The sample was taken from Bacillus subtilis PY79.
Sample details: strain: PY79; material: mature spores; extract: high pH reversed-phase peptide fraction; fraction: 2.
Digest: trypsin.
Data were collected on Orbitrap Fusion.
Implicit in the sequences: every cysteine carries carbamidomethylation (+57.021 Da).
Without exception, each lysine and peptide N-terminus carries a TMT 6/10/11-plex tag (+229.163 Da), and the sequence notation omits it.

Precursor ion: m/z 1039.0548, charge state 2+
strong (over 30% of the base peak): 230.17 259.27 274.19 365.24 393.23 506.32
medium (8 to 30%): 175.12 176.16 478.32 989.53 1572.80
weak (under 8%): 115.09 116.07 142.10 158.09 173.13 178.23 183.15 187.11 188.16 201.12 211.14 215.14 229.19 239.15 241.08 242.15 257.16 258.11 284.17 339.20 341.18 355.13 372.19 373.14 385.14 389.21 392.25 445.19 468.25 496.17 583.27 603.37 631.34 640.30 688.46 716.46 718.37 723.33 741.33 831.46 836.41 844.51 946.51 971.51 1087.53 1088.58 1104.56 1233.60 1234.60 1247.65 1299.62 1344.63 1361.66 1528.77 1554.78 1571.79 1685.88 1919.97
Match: YIPLQEDGTISLEDVR
Reliability: confident
Modified residues: only the fixed ones | Matched intensity: 83% | Protein: Cysteine desulfurase SufS (sufS, O32164) | Location: 141-156 | Species: Bacillus subtilis | Observed mass: 2076.095 Da
Explained peaks: y1-NH3 = 158.09; internal-IS-CO = 173.13; y1 = 175.12; internal-IP-CO = 183.15; internal-IS = 201.12; internal-IP = 211.14; internal-TI = 215.14; tag ion = 230.17; internal-LQ = 242.15; y2-NH3 = 257.16; internal-QE = 258.11; y2 = 274.19; internal-PLQ = 339.20; internal-QED-H2O = 355.13; a1 = 365.24; y3-NH3 = 372.19; internal-QED = 373.14; y3 = 389.21; b1 = 393.23; internal-SLED = 445.19; internal-PLQE = 468.25; a2 = 478.32; b2 = 506.32; internal-PLQED = 583.27; b3 = 603.37; y5 = 631.34; internal-PLQEDG = 640.30; a4 = 688.46; b4 = 716.46; y6 = 718.37; y7 = 831.46; b5 = 844.51; y9-H2O = 971.51; y9 = 989.53; y10-NH3 = 1087.53; b7 = 1088.58; y10 = 1104.56; y11 = 1233.60; y11 iso1 = 1234.60; y12-NH3 = 1344.63; y12 = 1361.66; y14 = 1571.79; y14 iso1 = 1572.80